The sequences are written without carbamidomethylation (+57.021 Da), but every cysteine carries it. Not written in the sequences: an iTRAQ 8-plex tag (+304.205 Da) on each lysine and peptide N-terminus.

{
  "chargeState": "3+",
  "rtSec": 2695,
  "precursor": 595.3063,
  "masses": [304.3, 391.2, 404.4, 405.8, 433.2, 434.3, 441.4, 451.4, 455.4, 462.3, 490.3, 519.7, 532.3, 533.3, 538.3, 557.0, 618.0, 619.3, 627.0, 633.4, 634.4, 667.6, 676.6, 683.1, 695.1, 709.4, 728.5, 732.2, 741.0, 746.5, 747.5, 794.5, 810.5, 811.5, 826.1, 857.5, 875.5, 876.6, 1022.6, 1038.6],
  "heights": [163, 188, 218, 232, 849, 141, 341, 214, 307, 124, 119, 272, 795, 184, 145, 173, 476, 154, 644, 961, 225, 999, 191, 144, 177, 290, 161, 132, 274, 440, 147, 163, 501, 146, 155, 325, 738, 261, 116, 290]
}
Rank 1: VAGM(+31.99)DVELTVEER - 55%; else something unlisted - 45%
Observed mass: 1782.897 Da
Marked peaks: 304.3 y2+ | 404.4 b1+ | 405.8 b5++ | 433.2 y3+ | 434.3 y3+ isotope | 455.4 b6++ | 519.7 b7++ | 532.3 y4+ | 533.3 y4+ isotope | 618.0 b9-H2O++ or y10-H2O++ | 627.0 y10++ or b9++ | 633.4 y5+ | 634.4 y5+ isotope | 667.6 b10-H2O++ | 676.6 b10++ | 728.5 y6-H2O+ | 741.0 b11++ | 746.5 y6+ | 747.5 y6+ isotope | 810.5 b5+ | 811.5 b5+ isotope | 875.5 y7+ | 876.6 y7+ isotope | 1038.6 b7+

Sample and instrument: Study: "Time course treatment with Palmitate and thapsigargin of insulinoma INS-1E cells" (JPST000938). The sample was prepared from Rattus rattus. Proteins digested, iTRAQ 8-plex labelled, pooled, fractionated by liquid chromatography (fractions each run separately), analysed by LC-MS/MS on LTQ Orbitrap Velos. Experimental condition: material: INS-1E insulinoma cells; strain: INS-1E. Cleavage enzyme: trypsin. Spectra from LTQ Orbitrap Velos, fragmentation method CID. Fragments were measured at unit resolution, so match them within 0.5 m/z.